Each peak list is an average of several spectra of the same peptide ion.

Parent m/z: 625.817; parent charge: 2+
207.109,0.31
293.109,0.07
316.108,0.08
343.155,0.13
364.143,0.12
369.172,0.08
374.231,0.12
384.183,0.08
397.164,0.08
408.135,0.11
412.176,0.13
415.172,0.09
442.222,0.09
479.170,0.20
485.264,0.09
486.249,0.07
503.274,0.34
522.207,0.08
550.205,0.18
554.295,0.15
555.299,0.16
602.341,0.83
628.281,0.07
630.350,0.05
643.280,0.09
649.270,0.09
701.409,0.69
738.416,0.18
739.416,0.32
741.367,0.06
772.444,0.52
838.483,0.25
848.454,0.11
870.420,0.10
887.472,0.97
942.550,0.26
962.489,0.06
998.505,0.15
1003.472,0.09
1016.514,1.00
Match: AYEDAVVENIK
ID confidence: firm, 99%
Lower-ranked matches: none
Formula: C55H87N13O20
Calculated monoisotopic mass: 1249.6190 Da
Cleavages seen: 7 of 10
Order not fixed by the main ion series: A1-Y2, N9-K11
Labelled peaks: a2 at 207.11 | int(YE) at 293.11 | int(EDA) at 316.11 | int(VEN) at 343.16 | b3 at 364.14 | y3 at 374.23 | int(YED) at 408.14 | int(EDAV) at 415.17 | int(VVEN) at 442.22 | b4 at 479.17 | y4-H2O at 485.26 | y4-NH3 at 486.25 | y4 at 503.27 | a5 at 522.21 | b5 at 550.21 | y5 at 602.34 | b6 at 649.27 | y6 at 701.41 | y7 at 772.44 | y8 at 887.47 | y9-H2O at 998.51 | y9 at 1016.51

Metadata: The sample derives from Zea mays. Note that fragmentation was by CID.